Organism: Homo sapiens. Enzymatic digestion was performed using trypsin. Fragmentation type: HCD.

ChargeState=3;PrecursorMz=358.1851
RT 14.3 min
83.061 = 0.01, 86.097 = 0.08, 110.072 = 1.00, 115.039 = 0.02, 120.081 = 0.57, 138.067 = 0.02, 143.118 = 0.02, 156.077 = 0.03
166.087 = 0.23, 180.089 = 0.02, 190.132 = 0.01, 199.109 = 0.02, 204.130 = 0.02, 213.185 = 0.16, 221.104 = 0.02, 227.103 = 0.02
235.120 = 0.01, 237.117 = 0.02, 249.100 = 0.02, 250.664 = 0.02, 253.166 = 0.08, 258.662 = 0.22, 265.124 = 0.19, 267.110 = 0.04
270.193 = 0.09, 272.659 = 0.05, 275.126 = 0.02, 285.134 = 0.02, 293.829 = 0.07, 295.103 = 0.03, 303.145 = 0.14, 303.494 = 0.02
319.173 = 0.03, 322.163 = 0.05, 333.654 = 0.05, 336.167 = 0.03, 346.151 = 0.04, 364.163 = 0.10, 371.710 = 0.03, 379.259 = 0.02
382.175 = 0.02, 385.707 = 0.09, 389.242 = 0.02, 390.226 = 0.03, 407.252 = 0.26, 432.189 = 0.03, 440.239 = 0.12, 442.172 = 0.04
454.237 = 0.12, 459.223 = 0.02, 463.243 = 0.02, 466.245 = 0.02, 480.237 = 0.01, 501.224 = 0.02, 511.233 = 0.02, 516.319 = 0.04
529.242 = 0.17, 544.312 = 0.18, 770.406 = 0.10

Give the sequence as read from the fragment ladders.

Precursor m/z 358.1851, charge 3+, neutral mass 1071.533 Da.

Starting from water plus a proton (19.018), the y series reads from the C-terminus:
y1 166.087: +147.069 = F
y2 303.145: +137.058 = H
y3 432.189: +129.044 = E
y4 529.242: +97.053 = P
Step from the final y ion to the whole peptide (MH+): 543.30 = an unresolved gap

With a proton (1.007) as the starting point, the b ladder from the N-terminus reads:
b2 270.193: +269.186 = a gap consistent with L/I + R
b3 407.252: +137.059 = H
b4 544.312: +137.060 = H
b6 770.406: +226.094 = a gap consistent with E + P
How far from the last b ion to MH+ minus water? 284.12 = a gap consistent with F + H

What the steps support is [269.186]HHPEHF; they leave the rest open.

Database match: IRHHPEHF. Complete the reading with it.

- IR: calculated 269.185, observed 269.186
Total: 1071.536 Da calculated, 1071.533 Da from the precursor.

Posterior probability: 0.99
Peak assignments:
- 86.097: Imm-L/I
- 110.072: Imm-H
- 120.081: Imm-F
- 166.087: y1
- 199.109: int. PE-CO
- 204.130: b3(2+)
- 227.103: int. PE
- 235.120: int. HP
- 249.100: int. EH-H2O
- 253.166: b2-NH3
- 265.124: y4(2+)
- 267.110: int. EH
- 270.193: b2
- 272.659: b4(2+)
- 275.126: int. HH
- 285.134: y2-H2O
- 303.145: y2
- 333.654: y5(2+)
- 346.151: int. HPE-H2O
- 364.163: int. HPE
- 379.259: a3
- 385.707: b6(2+)
- 389.242: b3-H2O
- 390.226: b3-NH3
- 407.252: b3
- 432.189: y3
- 454.237: b7(2+)
- 480.237: y7(2+)
- 501.224: int. HHPE
- 511.233: y4-H2O
- 516.319: a4
- 529.242: y4
- 544.312: b4
- 770.406: b6